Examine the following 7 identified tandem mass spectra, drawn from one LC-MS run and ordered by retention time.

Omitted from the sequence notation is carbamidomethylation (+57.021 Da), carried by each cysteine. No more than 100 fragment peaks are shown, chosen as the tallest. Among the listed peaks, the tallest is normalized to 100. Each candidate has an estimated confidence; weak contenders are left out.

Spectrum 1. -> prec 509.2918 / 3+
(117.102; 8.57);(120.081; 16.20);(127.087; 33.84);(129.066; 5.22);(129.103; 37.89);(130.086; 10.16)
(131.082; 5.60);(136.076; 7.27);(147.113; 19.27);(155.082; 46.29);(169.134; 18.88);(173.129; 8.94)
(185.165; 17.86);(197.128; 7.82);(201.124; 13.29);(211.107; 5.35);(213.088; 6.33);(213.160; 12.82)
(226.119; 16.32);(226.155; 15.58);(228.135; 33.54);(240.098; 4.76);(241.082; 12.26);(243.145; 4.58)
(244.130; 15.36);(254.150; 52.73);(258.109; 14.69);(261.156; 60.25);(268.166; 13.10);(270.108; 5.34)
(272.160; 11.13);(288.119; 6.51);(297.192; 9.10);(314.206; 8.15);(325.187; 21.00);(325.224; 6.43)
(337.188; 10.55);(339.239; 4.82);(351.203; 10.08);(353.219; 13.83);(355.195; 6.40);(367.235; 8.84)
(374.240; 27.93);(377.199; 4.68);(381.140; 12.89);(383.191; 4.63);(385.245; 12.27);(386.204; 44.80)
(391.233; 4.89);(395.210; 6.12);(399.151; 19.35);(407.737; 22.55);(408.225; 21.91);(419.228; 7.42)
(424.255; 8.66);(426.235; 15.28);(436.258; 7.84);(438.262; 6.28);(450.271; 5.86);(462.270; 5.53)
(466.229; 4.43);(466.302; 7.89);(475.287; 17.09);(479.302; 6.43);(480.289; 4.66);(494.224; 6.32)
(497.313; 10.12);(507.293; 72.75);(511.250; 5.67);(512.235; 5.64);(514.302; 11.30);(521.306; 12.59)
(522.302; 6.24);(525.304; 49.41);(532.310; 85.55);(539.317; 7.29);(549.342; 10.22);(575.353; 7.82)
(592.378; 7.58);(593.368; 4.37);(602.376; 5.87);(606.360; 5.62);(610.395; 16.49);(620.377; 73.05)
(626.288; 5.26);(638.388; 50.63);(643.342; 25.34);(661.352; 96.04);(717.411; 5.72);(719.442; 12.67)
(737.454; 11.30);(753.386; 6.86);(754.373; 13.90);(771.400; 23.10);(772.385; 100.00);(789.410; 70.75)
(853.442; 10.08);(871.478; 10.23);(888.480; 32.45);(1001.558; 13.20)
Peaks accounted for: 147.113 = y1 +K, 261.156 = y2 +N, 131.082 = y2^2+, 374.240 = y3 +L, 475.287 = y4 +T, 532.310 = y5 +G, 661.352 = y6 +E, 789.410 = y7 +Q, 395.210 = y7^2+, 888.480 = y8 +V, 1001.558 = y9 +L, 155.082 = b2 +GP, 254.150 = b3 +V, 325.187 = b4 +A, 426.235 = b5 +T, 525.304 = b6 +V, 638.388 = b7 +L, 737.454 = b8 +V, 129.103 = y1-18, 130.086 = y1-17, 243.145 = y2-18, 244.130 = y2-17, 514.302 = y5-18, 643.342 = y6-18, 771.400 = y7-18, 772.385 = y7-17, 386.204 = y7-18^2+, 408.225 = b5-18, 507.293 = b6-18, 620.377 = b7-18, 719.442 = b8-18, 127.087 = a2, 226.155 = a3, 297.192 = a4, 497.313 = a6, 610.395 = a7, 169.134 = internal PV-28, 173.129 = internal TV-28, 185.165 = internal VL-28, 197.128 = internal PV, 201.124 = internal TV, 213.160 = internal VL, 228.135 = internal VQ, 240.098 = internal QE-18, 258.109 = internal QE, 268.166 = internal PVA, 270.108 = internal EGT-18, 272.160 = internal VAT, 288.119 = internal EGT, 314.206 = internal TVL, 385.245 = internal ATVL
Call: GPVATVLVQEGTLNK (confidence 0.99)
Precursor error: +1.6 ppm | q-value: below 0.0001 | Stretches of unproven order: G1-P2

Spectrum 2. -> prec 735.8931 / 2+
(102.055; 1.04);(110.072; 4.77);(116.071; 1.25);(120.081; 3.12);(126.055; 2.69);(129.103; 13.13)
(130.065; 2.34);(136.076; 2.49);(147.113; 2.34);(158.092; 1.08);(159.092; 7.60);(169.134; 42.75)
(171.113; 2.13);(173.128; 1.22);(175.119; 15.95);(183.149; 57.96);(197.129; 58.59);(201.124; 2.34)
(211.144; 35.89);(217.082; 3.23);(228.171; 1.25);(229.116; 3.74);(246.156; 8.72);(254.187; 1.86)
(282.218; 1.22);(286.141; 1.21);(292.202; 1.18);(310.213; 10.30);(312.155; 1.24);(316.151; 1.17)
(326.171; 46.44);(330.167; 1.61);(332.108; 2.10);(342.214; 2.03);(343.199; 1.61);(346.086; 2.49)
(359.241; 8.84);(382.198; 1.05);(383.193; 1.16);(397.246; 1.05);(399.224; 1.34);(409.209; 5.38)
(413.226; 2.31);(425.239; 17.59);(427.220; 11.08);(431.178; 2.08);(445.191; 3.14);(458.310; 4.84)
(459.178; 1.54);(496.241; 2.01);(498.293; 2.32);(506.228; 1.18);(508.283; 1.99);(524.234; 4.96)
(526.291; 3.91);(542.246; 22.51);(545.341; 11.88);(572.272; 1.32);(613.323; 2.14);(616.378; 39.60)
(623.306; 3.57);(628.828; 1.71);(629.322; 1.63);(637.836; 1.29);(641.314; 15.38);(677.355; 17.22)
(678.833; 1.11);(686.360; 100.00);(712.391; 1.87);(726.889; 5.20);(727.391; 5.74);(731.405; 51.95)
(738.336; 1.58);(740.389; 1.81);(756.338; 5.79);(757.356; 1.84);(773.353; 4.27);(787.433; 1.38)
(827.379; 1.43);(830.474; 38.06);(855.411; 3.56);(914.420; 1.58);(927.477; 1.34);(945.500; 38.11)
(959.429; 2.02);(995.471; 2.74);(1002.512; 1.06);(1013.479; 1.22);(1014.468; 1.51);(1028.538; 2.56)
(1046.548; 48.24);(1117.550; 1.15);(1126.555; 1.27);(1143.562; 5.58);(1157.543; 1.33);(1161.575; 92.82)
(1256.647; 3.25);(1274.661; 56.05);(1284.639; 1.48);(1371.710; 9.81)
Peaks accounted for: 175.119 = y1 +R, 246.156 = y2 +A, 359.241 = y3 +I, 458.310 = y4 +V, 545.341 = y5 +S, 616.378 = y6 +A, 731.405 = y7 +D, 830.474 = y8 +V, 945.500 = y9 +D, 1046.548 = y10 +T, 1161.575 = y11 +D, 1274.661 = y12 +L, 637.836 = y12^2+, 1371.710 = y13 +P, 686.360 = y13^2+, 197.129 = b2 +VP, 310.213 = b3 +L, 425.239 = b4 +D, 526.291 = b5 +T, 641.314 = b6 +D, 740.389 = b7 +V, 855.411 = b8 +D, 1013.479 = b10 +AS, 158.092 = y1-17, 342.214 = y3-17, 1028.538 = y10-18, 1143.562 = y11-18, 1256.647 = y12-18, 628.828 = y12-18^2+, 629.322 = y12-17^2+, 677.355 = y13-18^2+, 292.202 = b3-18, 623.306 = b6-18, 995.471 = b10-18, 169.134 = a2, 282.218 = a3, 397.246 = a4, 498.293 = a5, 613.323 = a6, 712.391 = a7, 726.889 = prec-18^2+, 183.149 = internal PL-28, 201.124 = internal LD-28, 211.144 = internal PL, 217.082 = internal DT, 229.116 = internal LD, 286.141 = internal VDA, 312.155 = internal LDT-18, 316.151 = internal TDV, 326.171 = internal PLD, 330.167 = internal LDT, 332.108 = internal DTD, 427.220 = internal PLDT, 431.178 = internal DTDV, 445.191 = internal LDTD, 542.246 = internal PLDTD, 727.391 = prec-18^2+ iso1, 1014.468 = b10 iso1
Call: VPLDTDVDASVIAR (confidence 0.99)
Precursor error: -0.6 ppm | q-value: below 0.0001 | Stretches of unproven order: none

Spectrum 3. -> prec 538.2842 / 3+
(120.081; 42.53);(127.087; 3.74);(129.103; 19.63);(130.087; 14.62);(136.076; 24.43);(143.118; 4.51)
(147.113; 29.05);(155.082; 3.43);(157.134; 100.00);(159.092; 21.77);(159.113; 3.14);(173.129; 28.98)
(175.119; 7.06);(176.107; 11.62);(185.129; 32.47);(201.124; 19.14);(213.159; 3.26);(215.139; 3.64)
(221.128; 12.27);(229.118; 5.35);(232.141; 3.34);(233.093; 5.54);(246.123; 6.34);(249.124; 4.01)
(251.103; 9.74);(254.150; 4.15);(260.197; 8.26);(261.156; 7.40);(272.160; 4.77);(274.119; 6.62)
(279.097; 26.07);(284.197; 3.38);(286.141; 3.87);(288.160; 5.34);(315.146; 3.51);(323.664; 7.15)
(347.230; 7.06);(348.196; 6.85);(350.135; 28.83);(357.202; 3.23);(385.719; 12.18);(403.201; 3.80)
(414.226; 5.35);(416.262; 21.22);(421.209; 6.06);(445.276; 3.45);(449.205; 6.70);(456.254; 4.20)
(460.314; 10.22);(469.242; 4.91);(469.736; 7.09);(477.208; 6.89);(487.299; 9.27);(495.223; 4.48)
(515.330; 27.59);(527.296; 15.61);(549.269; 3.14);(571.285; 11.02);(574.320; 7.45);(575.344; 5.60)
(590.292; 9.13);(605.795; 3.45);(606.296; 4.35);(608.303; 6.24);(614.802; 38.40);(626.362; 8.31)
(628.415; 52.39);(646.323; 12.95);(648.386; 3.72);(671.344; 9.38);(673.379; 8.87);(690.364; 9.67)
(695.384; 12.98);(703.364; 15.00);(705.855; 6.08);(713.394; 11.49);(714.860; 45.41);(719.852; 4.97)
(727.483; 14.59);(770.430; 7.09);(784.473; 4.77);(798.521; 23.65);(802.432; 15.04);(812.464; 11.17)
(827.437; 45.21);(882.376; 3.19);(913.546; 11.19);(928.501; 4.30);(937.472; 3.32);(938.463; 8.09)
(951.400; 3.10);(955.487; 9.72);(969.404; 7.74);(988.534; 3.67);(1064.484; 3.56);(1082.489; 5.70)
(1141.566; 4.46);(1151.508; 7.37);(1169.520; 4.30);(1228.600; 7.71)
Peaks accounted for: 147.113 = y1 +K, 260.197 = y2 +I, 347.230 = y3 +S, 460.314 = y4 +L, 575.344 = y5 +D, 690.364 = y6 +D, 955.487 = y8 +QH, 1141.566 = y9 +W, 571.285 = y9^2+, 1228.600 = y10 +S, 614.802 = y10^2+, 671.344 = y11^2+ +L, 714.860 = y12^2+ +S, 185.129 = b2 +AL, 272.160 = b3 +S, 129.103 = y1-18, 130.087 = y1-17, 937.472 = y8-18, 938.463 = y8-17, 469.242 = y8-18^2+, 469.736 = y8-17^2+, 605.795 = y10-18^2+, 705.855 = y12-18^2+, 254.150 = b3-18, 157.134 = a2, 288.160 = internal SLS, 159.092 = imm W, 606.296 = y10-18^2+ iso1
Call: ALSLSWQHDDLSIK (confidence 0.99)
Precursor error: +3.2 ppm | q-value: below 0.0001 | Stretches of unproven order: A1-L2, Q7-H8
Another precursor seems to contribute: RGEIAVSVVEEAINK [z=3] - 261.156 = y2, 445.276 = y4, 456.254 = b4, 527.296 = b5, 574.320 = y5, 626.362 = b6, 703.364 = y6, 713.394 = b7, 802.432 = y7, 812.464 = b8, 988.534 = y9

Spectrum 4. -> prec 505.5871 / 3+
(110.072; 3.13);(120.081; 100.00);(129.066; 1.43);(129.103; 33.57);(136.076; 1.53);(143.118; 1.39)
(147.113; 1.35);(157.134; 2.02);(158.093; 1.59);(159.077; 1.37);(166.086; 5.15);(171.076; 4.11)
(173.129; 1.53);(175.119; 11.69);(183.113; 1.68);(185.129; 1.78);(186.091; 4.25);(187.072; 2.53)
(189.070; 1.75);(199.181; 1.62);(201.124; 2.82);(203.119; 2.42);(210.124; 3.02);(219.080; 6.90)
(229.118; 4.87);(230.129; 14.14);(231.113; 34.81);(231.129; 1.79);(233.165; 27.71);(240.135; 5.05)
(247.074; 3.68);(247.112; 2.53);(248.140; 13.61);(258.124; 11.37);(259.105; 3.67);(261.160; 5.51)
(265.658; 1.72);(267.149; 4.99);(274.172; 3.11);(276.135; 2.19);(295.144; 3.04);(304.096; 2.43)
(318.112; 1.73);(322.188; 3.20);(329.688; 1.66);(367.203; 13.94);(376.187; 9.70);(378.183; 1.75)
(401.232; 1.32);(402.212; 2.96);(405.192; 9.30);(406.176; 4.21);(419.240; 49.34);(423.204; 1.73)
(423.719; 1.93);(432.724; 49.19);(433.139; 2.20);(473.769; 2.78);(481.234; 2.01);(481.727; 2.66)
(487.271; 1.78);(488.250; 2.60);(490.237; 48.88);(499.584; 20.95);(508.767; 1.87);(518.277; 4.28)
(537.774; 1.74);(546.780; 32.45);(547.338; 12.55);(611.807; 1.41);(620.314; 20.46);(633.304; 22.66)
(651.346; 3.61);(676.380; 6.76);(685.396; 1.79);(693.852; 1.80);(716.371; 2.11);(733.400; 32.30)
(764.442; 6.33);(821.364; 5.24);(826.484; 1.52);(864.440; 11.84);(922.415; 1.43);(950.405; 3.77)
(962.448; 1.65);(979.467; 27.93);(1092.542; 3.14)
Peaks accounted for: 175.119 = y1 +R, 322.188 = y2 +F, 419.240 = y3 +P, 210.124 = y3^2+, 547.338 = y4 +K, 274.172 = y4^2+, 676.380 = y5 +E, 733.400 = y6 +G, 367.203 = y6^2+, 864.440 = y7 +M, 432.724 = y7^2+, 979.467 = y8 +D, 490.237 = y8^2+, 1092.542 = y9 +I, 546.780 = y9^2+, 620.314 = y10^2+ +F, 693.852 = y11^2+ +F, 276.135 = b2 +QF, 423.204 = b3 +F, 158.093 = y1-17, 401.232 = y3-18, 402.212 = y3-17, 265.658 = y4-17^2+, 329.688 = y5-18^2+, 716.371 = y6-17, 423.719 = y7-18^2+, 962.448 = y8-17, 481.234 = y8-18^2+, 481.727 = y8-17^2+, 537.774 = y9-18^2+, 258.124 = b2-18, 259.105 = b2-17, 405.192 = b3-18, 406.176 = b3-17, 518.277 = b4-18, 633.304 = b5-18, 821.364 = b7-18, 950.405 = b8-18, 248.140 = a2, 499.584 = prec-18^3+, 159.077 = internal GE-28, 187.072 = internal GE, 189.070 = internal MG, 201.124 = internal ID-28, 219.080 = internal DM-28, 229.118 = internal ID, 233.165 = internal FI-28, 247.074 = internal DM, 261.160 = internal FI, 267.149 = internal FF-28, 295.144 = internal FF, 304.096 = internal DMG, 318.112 = internal MGE, 376.187 = internal FID, 433.139 = internal DMGE, 120.081 = imm F
Call: QFFIDMGEKPFR (confidence 0.99)
Precursor error: +0.5 ppm | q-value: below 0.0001 | Stretches of unproven order: none

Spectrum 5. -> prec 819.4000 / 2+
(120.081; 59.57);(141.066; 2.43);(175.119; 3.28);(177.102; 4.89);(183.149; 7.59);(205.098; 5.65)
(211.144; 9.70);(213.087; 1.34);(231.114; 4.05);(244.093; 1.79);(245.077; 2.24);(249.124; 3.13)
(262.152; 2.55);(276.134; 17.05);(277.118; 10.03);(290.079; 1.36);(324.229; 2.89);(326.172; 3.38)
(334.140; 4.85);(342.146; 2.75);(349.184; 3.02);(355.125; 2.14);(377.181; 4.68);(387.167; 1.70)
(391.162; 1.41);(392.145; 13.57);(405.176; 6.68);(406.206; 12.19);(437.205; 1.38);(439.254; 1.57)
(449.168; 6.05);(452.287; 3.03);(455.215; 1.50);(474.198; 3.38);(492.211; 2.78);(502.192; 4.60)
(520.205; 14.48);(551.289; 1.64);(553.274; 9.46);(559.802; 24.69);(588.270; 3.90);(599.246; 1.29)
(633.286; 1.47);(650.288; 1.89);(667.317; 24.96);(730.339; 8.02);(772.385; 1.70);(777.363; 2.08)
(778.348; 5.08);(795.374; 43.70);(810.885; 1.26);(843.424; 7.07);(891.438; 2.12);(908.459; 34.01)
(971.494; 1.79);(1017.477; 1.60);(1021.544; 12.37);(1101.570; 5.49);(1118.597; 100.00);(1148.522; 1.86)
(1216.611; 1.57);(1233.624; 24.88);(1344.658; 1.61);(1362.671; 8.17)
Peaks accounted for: 175.119 = y1 +R, 262.152 = y2 +S, 349.184 = y3 +S, 406.206 = y4 +G, 553.274 = y5 +F, 667.317 = y6 +N, 795.374 = y7 +Q, 908.459 = y8 +L, 1021.544 = y9 +L, 1118.597 = y10 +P, 559.802 = y10^2+, 1233.624 = y11 +D, 1362.671 = y12 +E, 276.134 = b3 +AGF, 405.176 = b4 +E, 520.205 = b5 +D, 730.339 = b7 +PL, 843.424 = b8 +L, 971.494 = b9 +Q, 650.288 = y6-17, 777.363 = y7-18, 778.348 = y7-17, 891.438 = y8-17, 1101.570 = y10-17, 551.289 = y10-17^2+, 1344.658 = y12-18, 387.167 = b4-18, 502.192 = b5-18, 599.246 = b6-18, 377.181 = a4, 492.211 = a5, 810.885 = prec-17^2+, 177.102 = internal GF-28, 183.149 = internal PL-28, 205.098 = internal GF, 211.144 = internal PL, 213.087 = internal DP, 245.077 = internal ED, 249.124 = internal FE-28, 277.118 = internal FE, 324.229 = internal PLL, 326.172 = internal DPL, 334.140 = internal GFE, 392.145 = internal FED, 439.254 = internal DPLL, 449.168 = internal GFED, 452.287 = internal PLLQ, 455.215 = internal EDPL, 120.081 = imm F
Call: AGFEDPLLQNFGSSR (confidence 0.99)
Precursor error: +0.6 ppm | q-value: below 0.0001 | Stretches of unproven order: A1-F3

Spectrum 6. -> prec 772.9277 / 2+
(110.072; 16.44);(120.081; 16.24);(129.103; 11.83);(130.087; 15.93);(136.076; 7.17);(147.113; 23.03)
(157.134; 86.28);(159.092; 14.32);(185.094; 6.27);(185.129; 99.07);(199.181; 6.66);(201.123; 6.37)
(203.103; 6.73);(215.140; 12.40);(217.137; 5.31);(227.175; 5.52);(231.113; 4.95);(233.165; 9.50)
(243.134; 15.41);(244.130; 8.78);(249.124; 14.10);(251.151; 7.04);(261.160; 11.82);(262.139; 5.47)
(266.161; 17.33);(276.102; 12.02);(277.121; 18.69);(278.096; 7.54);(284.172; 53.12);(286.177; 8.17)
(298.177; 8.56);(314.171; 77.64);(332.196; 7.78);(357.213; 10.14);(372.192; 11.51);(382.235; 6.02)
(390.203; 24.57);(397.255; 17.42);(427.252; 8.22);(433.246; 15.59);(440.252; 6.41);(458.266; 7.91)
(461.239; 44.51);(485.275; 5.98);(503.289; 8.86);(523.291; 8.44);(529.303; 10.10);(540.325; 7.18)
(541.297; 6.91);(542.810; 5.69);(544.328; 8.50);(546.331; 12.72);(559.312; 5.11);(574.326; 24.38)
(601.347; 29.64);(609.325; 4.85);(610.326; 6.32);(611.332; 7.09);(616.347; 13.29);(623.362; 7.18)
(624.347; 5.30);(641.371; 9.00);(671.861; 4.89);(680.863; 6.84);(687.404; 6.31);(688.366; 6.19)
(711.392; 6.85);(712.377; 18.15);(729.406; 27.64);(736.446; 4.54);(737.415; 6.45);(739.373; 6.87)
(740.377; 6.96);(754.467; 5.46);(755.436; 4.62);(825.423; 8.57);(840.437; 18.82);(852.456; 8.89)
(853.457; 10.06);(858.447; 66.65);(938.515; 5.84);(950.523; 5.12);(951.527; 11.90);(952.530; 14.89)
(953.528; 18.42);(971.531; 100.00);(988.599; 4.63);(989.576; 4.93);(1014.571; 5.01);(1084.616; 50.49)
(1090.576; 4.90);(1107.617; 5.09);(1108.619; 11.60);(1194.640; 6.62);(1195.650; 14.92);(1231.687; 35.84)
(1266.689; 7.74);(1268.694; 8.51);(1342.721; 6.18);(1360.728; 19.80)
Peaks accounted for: 147.113 = y1 +K, 284.172 = y2 +H, 397.255 = y3 +I, 544.328 = y4 +F, 601.347 = y5 +G, 729.406 = y6 +Q, 858.447 = y7 +E, 971.531 = y8 +L, 1084.616 = y9 +L, 542.810 = y9^2+, 1231.687 = y10 +F, 616.347 = y10^2+, 1360.728 = y11 +E, 680.863 = y11^2+, 737.415 = y12^2+ +L, 185.129 = b2 +AL, 314.171 = b3 +E, 461.239 = b4 +F, 574.326 = b5 +L, 687.404 = b6 +L, 129.103 = y1-18, 130.087 = y1-17, 266.161 = y2-18, 712.377 = y6-17, 840.437 = y7-18, 953.528 = y8-18, 1342.721 = y11-18, 671.861 = y11-18^2+, 157.134 = a2, 286.177 = a3, 433.246 = a4, 546.331 = a5, 199.181 = internal LL-28, 215.140 = internal LE-28, 227.175 = internal LL, 233.165 = internal FL-28, 243.134 = internal LE, 249.124 = internal EF-28, 251.151 = internal IH, 261.160 = internal FL, 277.121 = internal EF, 372.192 = internal LEF-18, 390.203 = internal LEF, 503.289 = internal LEFL, 110.072 = imm H, 120.081 = imm F
Call: ALEFLLEQGFIHK (confidence 0.99)
Precursor error: +0.6 ppm | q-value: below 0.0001 | Stretches of unproven order: none

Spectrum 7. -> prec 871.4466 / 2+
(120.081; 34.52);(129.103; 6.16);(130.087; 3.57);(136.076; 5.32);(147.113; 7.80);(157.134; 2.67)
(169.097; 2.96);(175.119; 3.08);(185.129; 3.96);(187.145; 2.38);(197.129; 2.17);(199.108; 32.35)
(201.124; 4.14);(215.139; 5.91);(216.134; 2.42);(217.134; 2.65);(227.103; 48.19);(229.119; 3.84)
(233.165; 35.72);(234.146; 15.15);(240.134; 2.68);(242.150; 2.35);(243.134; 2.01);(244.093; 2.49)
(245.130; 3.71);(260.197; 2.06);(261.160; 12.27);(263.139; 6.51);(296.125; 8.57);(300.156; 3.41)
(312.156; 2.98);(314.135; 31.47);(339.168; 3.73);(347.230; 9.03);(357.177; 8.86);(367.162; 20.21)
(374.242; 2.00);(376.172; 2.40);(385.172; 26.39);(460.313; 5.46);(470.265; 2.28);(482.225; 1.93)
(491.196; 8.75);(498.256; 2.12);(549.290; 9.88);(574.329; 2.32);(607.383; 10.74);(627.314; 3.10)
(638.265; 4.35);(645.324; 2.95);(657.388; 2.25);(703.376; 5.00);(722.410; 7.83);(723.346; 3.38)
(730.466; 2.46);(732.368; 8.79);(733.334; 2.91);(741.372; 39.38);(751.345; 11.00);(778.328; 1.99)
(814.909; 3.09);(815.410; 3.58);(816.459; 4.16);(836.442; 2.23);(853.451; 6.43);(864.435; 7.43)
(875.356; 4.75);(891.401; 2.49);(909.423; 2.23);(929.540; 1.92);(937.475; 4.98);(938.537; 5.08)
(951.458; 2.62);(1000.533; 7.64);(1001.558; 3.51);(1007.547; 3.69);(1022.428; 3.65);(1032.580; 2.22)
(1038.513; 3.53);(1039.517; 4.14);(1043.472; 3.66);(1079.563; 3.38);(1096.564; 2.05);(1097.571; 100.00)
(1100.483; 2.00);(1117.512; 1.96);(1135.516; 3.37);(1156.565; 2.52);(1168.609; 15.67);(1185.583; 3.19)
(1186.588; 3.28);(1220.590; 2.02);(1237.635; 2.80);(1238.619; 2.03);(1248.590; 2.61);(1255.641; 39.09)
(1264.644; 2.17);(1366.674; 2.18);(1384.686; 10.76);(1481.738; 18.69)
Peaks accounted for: 147.113 = y1 +K, 234.146 = y2 +S, 347.230 = y3 +L, 460.313 = y4 +L, 607.383 = y5 +F, 722.410 = y6 +D, 853.451 = y7 +M, 1097.571 = y9 +PF, 549.290 = y9^2+, 1168.609 = y10 +A, 1255.641 = y11 +S, 1384.686 = y12 +E, 1481.738 = y13 +P, 741.372 = y13^2+, 814.909 = y14^2+ +F, 261.160 = b2 +LF, 645.324 = b6, 1135.516 = b10, 129.103 = y1-18, 130.087 = y1-17, 216.134 = y2-18, 1079.563 = y9-18, 1237.635 = y11-18, 1238.619 = y11-17, 1366.674 = y12-18, 732.368 = y13-18^2+, 627.314 = b6-18, 1117.512 = b10-18, 233.165 = a2, 169.097 = internal AP, 199.108 = internal PE-28, 201.124 = internal LS, 217.134 = internal FP-28, 227.103 = internal PE, 245.130 = internal FP, 296.125 = internal PES-18, 314.135 = internal PES, 374.242 = internal FLL, 376.172 = internal PFM, 385.172 = internal PESA, 482.225 = internal PESAP, 491.196 = internal PFMD, 638.265 = internal PFMDF, 751.345 = internal PFMDFL, 120.081 = imm F, 815.410 = y14^2+ iso1
Call: LFPESAPFMDFLLSK (confidence 0.99)
Precursor error: -0.6 ppm | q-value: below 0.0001 | Stretches of unproven order: P7-F8

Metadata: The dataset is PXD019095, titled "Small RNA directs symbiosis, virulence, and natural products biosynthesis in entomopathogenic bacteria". Sample source (organism): Photorhabdus laumondii. Proteins were digested with trypsin. Instrument | Q Exactive.